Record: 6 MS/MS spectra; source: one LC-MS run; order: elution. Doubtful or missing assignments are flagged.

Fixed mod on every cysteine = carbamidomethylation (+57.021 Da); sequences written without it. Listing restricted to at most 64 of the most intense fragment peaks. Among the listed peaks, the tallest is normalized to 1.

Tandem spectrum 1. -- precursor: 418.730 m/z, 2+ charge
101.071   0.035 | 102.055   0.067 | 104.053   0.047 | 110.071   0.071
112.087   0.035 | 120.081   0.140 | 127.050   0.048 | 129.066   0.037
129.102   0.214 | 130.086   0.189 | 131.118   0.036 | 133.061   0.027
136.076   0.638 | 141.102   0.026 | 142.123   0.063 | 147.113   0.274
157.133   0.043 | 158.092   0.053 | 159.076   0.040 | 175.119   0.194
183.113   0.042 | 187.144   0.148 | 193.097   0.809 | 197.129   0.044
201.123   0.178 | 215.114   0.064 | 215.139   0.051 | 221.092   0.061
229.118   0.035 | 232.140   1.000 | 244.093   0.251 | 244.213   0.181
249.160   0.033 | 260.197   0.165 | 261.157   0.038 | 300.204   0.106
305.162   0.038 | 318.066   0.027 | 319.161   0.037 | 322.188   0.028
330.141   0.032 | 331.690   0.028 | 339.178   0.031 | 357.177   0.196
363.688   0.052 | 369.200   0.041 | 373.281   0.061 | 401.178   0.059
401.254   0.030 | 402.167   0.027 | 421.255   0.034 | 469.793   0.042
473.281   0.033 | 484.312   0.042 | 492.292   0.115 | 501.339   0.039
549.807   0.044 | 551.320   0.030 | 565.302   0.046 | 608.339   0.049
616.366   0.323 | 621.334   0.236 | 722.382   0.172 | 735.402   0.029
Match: GYDQLIK 90%
Explained intensity: 41%; Taxon: Entamoeba histolytica
Annotation:
101.071   0.035 "imm(Q)" | 102.055   0.067 "none" | 104.053   0.047 "none" | 110.071   0.071 "none"
112.087   0.035 "none" | 120.081   0.140 "none" | 127.050   0.048 "none" | 129.066   0.037 "none"
129.102   0.214 "y1-H2O" | 130.086   0.189 "y1-NH3" | 131.118   0.036 "none" | 133.061   0.027 "none"
136.076   0.638 "imm(Y)" | 141.102   0.026 "none" | 142.123   0.063 "none" | 147.113   0.274 "y1"
157.133   0.043 "none" | 158.092   0.053 "none" | 159.076   0.040 "none" | 175.119   0.194 "none"
183.113   0.042 "none" | 187.144   0.148 "none" | 193.097   0.809 "a2" | 197.129   0.044 "none"
201.123   0.178 "none" | 215.114   0.064 "none" | 215.139   0.051 "none" | 221.092   0.061 "b2"
229.118   0.035 "none" | 232.140   1.000 "none" | 244.093   0.251 "none" | 244.213   0.181 "none"
249.160   0.033 "none" | 260.197   0.165 "y2" | 261.157   0.038 "none" | 300.204   0.106 "none"
305.162   0.038 "none" | 318.066   0.027 "none" | 319.161   0.037 "none" | 322.188   0.028 "none"
330.141   0.032 "none" | 331.690   0.028 "none" | 339.178   0.031 "none" | 357.177   0.196 "internal-DQL"
363.688   0.052 "none" | 369.200   0.041 "none" | 373.281   0.061 "y3" | 401.178   0.059 "none"
401.254   0.030 "none" | 402.167   0.027 "none" | 421.255   0.034 "none" | 469.793   0.042 "none"
473.281   0.033 "none" | 484.312   0.042 "y4-NH3" | 492.292   0.115 "none" | 501.339   0.039 "y4"
549.807   0.044 "none" | 551.320   0.030 "none" | 565.302   0.046 "none" | 608.339   0.049 "none"
616.366   0.323 "y5" | 621.334   0.236 "none" | 722.382   0.172 "none" | 735.402   0.029 "none"

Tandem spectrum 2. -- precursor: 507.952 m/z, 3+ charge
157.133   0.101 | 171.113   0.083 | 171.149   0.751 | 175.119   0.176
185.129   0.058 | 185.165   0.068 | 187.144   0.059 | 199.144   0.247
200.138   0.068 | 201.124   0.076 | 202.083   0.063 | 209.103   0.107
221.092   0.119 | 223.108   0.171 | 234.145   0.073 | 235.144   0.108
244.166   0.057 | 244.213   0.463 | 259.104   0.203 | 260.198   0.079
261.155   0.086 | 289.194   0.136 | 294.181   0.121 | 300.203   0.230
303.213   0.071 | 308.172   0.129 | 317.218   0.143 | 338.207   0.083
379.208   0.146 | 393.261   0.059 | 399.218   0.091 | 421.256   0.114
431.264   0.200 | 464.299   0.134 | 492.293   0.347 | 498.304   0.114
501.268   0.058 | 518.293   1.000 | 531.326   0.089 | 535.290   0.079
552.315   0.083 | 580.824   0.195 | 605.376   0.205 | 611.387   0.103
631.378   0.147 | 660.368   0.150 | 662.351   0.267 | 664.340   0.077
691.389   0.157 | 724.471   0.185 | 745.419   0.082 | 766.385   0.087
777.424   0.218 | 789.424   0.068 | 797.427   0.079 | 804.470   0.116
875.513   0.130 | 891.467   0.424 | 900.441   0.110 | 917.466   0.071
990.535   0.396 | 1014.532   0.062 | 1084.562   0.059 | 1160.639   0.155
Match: LGIHAIGDNISNGLK 99%
Explained intensity: 39%
Annotation:
157.133   0.101 "none" | 171.113   0.083 "b2" | 171.149   0.751 "none" | 175.119   0.176 "none"
185.129   0.058 "none" | 185.165   0.068 "none" | 187.144   0.059 "none" | 199.144   0.247 "none"
200.138   0.068 "none" | 201.124   0.076 "none" | 202.083   0.063 "none" | 209.103   0.107 "none"
221.092   0.119 "none" | 223.108   0.171 "none" | 234.145   0.073 "none" | 235.144   0.108 "none"
244.166   0.057 "none" | 244.213   0.463 "none" | 259.104   0.203 "internal-SNG" | 260.198   0.079 "y2"
261.155   0.086 "none" | 289.194   0.136 "none" | 294.181   0.121 "none" | 300.203   0.230 "none"
303.213   0.071 "none" | 308.172   0.129 "internal-GIH" | 317.218   0.143 "y3" | 338.207   0.083 "none"
379.208   0.146 "internal-GIHA" | 393.261   0.059 "a4" | 399.218   0.091 "none" | 421.256   0.114 "b4"
431.264   0.200 "y4" | 464.299   0.134 "a5" | 492.293   0.347 "b5" | 498.304   0.114 "none"
501.268   0.058 "y5-NH3" | 518.293   1.000 "y5" | 531.326   0.089 "none" | 535.290   0.079 "none"
552.315   0.083 "none" | 580.824   0.195 "none" | 605.376   0.205 "b6" | 611.387   0.103 "none"
631.378   0.147 "y6" | 660.368   0.150 "none" | 662.351   0.267 "none" | 664.340   0.077 "none"
691.389   0.157 "none" | 724.471   0.185 "none" | 745.419   0.082 "y7" | 766.385   0.087 "none"
777.424   0.218 "b8" | 789.424   0.068 "none" | 797.427   0.079 "none" | 804.470   0.116 "none"
875.513   0.130 "none" | 891.467   0.424 "b9" | 900.441   0.110 "y9-NH3" | 917.466   0.071 "y9"
990.535   0.396 "none" | 1014.532   0.062 "none" | 1084.562   0.059 "y11-NH3" | 1160.639   0.155 "none"

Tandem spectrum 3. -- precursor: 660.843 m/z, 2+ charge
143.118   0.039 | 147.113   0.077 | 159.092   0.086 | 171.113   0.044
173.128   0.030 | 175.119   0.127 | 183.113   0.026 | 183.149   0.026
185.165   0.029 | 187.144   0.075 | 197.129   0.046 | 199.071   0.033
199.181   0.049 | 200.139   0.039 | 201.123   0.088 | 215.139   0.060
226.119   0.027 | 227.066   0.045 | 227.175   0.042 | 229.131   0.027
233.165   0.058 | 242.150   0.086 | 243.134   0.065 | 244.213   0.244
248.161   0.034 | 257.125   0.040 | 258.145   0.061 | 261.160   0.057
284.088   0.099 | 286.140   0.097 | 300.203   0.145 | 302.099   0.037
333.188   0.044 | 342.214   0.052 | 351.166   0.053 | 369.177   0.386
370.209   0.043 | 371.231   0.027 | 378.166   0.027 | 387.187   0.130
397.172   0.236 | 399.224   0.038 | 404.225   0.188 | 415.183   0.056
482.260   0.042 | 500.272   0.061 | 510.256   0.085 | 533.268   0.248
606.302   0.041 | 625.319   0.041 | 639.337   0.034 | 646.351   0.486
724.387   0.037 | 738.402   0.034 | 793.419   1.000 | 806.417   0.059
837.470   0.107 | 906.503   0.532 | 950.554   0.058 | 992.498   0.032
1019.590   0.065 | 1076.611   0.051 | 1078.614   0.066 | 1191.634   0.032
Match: not identified
Seems to contain ions of: GALGALVVYDITK (2+, m/z 660.38): 147.11 -> y1, 242.15 -> b3, 248.16 -> y2, 370.21 -> b5, 639.34 -> y5, 738.40 -> y6, 837.47 -> y7, 950.55 -> y8, 1078.61 -> y10

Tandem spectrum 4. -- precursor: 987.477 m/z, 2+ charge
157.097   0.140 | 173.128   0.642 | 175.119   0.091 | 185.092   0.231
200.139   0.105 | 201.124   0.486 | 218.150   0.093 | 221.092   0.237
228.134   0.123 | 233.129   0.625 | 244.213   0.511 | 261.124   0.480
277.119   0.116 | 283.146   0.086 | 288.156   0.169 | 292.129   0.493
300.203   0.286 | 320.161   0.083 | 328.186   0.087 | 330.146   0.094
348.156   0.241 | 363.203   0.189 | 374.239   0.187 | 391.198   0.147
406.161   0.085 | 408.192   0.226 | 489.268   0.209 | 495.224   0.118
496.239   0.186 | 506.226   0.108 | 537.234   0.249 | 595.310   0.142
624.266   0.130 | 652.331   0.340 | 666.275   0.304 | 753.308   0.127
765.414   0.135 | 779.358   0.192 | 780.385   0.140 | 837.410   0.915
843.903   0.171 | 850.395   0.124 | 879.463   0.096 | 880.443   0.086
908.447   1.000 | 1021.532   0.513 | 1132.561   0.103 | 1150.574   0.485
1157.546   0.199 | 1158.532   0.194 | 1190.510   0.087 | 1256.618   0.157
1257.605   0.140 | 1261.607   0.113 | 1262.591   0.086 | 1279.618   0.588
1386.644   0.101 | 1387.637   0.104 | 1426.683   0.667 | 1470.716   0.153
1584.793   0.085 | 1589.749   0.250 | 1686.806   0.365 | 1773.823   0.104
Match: LSSGKCYHMYPRTFAR 25%
Annotation:
157.097   0.140 "none" | 173.128   0.642 "a2" | 175.119   0.091 "y1" | 185.092   0.231 "none"
200.139   0.105 "none" | 201.124   0.486 "b2" | 218.150   0.093 "none" | 221.092   0.237 "none"
228.134   0.123 "none" | 233.129   0.625 "none" | 244.213   0.511 "none" | 261.124   0.480 "none"
277.119   0.116 "none" | 283.146   0.086 "none" | 288.156   0.169 "b3" | 292.129   0.493 "none"
300.203   0.286 "none" | 320.161   0.083 "none" | 328.186   0.087 "none" | 330.146   0.094 "none"
348.156   0.241 "none" | 363.203   0.189 "none" | 374.239   0.187 "none" | 391.198   0.147 "none"
406.161   0.085 "none" | 408.192   0.226 "none" | 489.268   0.209 "none" | 495.224   0.118 "none"
496.239   0.186 "none" | 506.226   0.108 "none" | 537.234   0.249 "none" | 595.310   0.142 "none"
624.266   0.130 "none" | 652.331   0.340 "none" | 666.275   0.304 "none" | 753.308   0.127 "none"
765.414   0.135 "none" | 779.358   0.192 "none" | 780.385   0.140 "none" | 837.410   0.915 "none"
843.903   0.171 "y13²⁺" | 850.395   0.124 "none" | 879.463   0.096 "none" | 880.443   0.086 "none"
908.447   1.000 "none" | 1021.532   0.513 "none" | 1132.561   0.103 "none" | 1150.574   0.485 "none"
1157.546   0.199 "none" | 1158.532   0.194 "none" | 1190.510   0.087 "none" | 1256.618   0.157 "none"
1257.605   0.140 "none" | 1261.607   0.113 "none" | 1262.591   0.086 "none" | 1279.618   0.588 "none"
1386.644   0.101 "none" | 1387.637   0.104 "none" | 1426.683   0.667 "none" | 1470.716   0.153 "none"
1584.793   0.085 "none" | 1589.749   0.250 "none" | 1686.806   0.365 "y13" | 1773.823   0.104 "y14"

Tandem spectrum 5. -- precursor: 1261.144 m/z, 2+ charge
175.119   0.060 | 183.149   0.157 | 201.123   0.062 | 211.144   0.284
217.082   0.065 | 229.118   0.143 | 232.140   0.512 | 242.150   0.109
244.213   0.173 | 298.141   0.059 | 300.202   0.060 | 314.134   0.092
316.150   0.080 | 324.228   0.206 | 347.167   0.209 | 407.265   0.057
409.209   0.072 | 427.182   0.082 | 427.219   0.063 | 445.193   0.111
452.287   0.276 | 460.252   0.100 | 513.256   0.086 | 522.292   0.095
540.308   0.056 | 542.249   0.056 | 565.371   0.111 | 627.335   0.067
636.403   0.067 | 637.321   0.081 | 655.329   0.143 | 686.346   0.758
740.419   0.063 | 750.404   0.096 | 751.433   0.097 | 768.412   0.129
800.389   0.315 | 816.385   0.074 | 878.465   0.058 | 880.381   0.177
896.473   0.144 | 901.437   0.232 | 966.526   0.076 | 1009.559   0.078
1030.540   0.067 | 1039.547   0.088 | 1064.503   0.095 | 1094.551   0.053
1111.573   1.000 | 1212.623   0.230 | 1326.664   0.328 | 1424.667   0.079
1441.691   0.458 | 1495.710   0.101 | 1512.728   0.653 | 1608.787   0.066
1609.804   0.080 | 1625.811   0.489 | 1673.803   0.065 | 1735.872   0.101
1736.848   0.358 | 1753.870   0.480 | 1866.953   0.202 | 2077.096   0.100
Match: VESEPLIQLADNTPLTNPEINGR at M+1 90%
Explained intensity: 19%
Annotation:
175.119   0.060 "y1" | 183.149   0.157 "none" | 201.123   0.062 "a2" | 211.144   0.284 "none"
217.082   0.065 "none" | 229.118   0.143 "b2" | 232.140   0.512 "y2" | 242.150   0.109 "none"
244.213   0.173 "none" | 298.141   0.059 "b3-H2O" | 300.202   0.060 "none" | 314.134   0.092 "none"
316.150   0.080 "b3" | 324.228   0.206 "none" | 347.167   0.209 "none" | 407.265   0.057 "none"
409.209   0.072 "none" | 427.182   0.082 "b4-H2O" | 427.219   0.063 "none" | 445.193   0.111 "b4"
452.287   0.276 "none" | 460.252   0.100 "none" | 513.256   0.086 "none" | 522.292   0.095 "none"
540.308   0.056 "none" | 542.249   0.056 "b5" | 565.371   0.111 "none" | 627.335   0.067 "a6"
636.403   0.067 "none" | 637.321   0.081 "b6-H2O" | 655.329   0.143 "b6" | 686.346   0.758 "none"
740.419   0.063 "a7" | 750.404   0.096 "b7-H2O" | 751.433   0.097 "none" | 768.412   0.129 "b7"
800.389   0.315 "none" | 816.385   0.074 "none" | 878.465   0.058 "b8-H2O" | 880.381   0.177 "none"
896.473   0.144 "b8" | 901.437   0.232 "none" | 966.526   0.076 "none" | 1009.559   0.078 "b9"
1030.540   0.067 "none" | 1039.547   0.088 "none" | 1064.503   0.095 "none" | 1094.551   0.053 "none"
1111.573   1.000 "none" | 1212.623   0.230 "none" | 1326.664   0.328 "none" | 1424.667   0.079 "none"
1441.691   0.458 "none" | 1495.710   0.101 "none" | 1512.728   0.653 "none" | 1608.787   0.066 "none"
1609.804   0.080 "none" | 1625.811   0.489 "none" | 1673.803   0.065 "none" | 1735.872   0.101 "y16-NH3"
1736.848   0.358 "none" | 1753.870   0.480 "none" | 1866.953   0.202 "none" | 2077.096   0.100 "none"

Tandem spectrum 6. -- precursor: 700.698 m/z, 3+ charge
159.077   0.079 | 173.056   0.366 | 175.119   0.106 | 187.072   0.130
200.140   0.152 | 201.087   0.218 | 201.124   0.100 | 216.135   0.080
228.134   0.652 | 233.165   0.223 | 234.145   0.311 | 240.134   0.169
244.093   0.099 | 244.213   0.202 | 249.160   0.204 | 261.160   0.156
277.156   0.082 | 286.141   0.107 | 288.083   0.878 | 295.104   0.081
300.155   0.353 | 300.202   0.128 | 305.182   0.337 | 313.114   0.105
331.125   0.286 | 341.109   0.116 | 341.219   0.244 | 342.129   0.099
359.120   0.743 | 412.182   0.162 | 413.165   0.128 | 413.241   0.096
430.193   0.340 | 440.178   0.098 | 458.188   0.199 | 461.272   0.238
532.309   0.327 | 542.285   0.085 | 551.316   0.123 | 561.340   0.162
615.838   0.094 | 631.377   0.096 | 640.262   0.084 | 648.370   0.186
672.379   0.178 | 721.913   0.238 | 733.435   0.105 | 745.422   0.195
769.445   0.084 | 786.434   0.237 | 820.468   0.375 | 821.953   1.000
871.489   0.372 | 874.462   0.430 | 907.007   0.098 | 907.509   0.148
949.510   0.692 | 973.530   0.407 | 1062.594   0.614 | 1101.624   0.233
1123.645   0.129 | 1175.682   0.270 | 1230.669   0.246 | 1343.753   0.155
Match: unidentified

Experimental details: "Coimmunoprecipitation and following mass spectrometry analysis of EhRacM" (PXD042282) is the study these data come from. The sample originates from Entamoeba histolytica HM-1:IMSS. The study asks which proteins bind the Rho small GTPase EhRacM, a negative regulator of macropinocytosis in Entamoeba histolytica. HA-tagged EhRacM and an empty HA vector (mock) were expressed in trophozoites, crosslinked, and immunoprecipitated with anti-HA. Three independent co-IP pairs were analysed by shotgun proteomics. Experimental condition: strain: HM-1:IMSS; material: trophozoites; genotype: empty vector (pEhEx-HA mock); treatment: DSP crosslinking; medium: BIS medium; extract: anti-HA co-immunoprecipitation eluate. Digested with trypsin. Acquisition was done on Orbitrap Fusion Lumos.